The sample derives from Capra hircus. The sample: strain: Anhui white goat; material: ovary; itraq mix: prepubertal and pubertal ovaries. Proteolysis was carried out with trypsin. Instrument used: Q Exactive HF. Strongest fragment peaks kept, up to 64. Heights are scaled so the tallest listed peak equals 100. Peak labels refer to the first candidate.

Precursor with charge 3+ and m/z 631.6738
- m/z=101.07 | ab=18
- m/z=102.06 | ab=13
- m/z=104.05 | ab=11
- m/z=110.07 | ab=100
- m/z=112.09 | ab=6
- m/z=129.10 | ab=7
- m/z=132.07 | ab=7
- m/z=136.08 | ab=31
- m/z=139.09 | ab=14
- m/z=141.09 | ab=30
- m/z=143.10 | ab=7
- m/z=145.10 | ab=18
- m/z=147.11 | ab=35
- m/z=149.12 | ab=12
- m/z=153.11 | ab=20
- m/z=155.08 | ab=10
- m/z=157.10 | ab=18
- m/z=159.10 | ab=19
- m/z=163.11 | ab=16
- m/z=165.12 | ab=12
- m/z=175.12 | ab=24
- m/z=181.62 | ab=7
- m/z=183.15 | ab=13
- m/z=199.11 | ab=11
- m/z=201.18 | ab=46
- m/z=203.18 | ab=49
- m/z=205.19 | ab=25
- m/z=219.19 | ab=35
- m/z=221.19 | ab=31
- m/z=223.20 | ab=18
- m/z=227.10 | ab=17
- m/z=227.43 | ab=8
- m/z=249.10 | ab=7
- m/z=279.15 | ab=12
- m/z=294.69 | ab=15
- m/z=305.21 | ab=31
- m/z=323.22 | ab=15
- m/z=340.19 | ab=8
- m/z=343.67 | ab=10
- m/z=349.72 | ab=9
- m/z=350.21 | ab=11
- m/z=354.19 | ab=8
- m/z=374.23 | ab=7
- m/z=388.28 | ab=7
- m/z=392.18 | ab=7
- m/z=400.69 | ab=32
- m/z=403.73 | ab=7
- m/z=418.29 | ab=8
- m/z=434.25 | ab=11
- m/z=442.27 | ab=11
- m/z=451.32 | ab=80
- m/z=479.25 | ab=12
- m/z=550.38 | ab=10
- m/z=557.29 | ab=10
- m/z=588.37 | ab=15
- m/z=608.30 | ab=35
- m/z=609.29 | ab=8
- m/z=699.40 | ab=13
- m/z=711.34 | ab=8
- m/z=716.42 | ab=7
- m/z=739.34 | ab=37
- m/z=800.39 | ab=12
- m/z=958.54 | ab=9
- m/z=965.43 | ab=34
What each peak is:
* 451.32 = y(1) +K[+304.2054]
* 588.37 = y(2) +H
* 294.69 = y(2)++
* 716.42 = y(3) +Q
* 479.25 = b(1) +[+304.2054]-C[+71.0371]
* 608.30 = b(2) +E
* 739.34 = b(3) +M
* 965.43 = b(5) +PE
* 699.40 = y(3)-NH3
* 350.21 = y(3)-NH3++
* 711.34 = a(3)
* 101.07 = imm Q
* 102.06 = imm E
* 104.05 = imm M
* 110.07 = imm H
Best hit: [+304.2054]-C[+71.0371]EMPELVQHK[+304.2054]
Conf.: very likely
PTMs: an iTRAQ 8-plex tag on the N-terminus, propionamide on C1 and an iTRAQ 8-plex tag on K10 | Elemental formula: C68[13C]14H137N21[15N]2O23S2 | Mass error: -6.0 ppm | Matched intensity: 34% | Cleavages seen: 7 of 9 | Protein: Cytoskeleton-associated protein 5 (CKAP5, A0A8C2S3Q1) | Protein's organism: Capra hircus | Order not shown by the fragments: P4-E5, L6-V7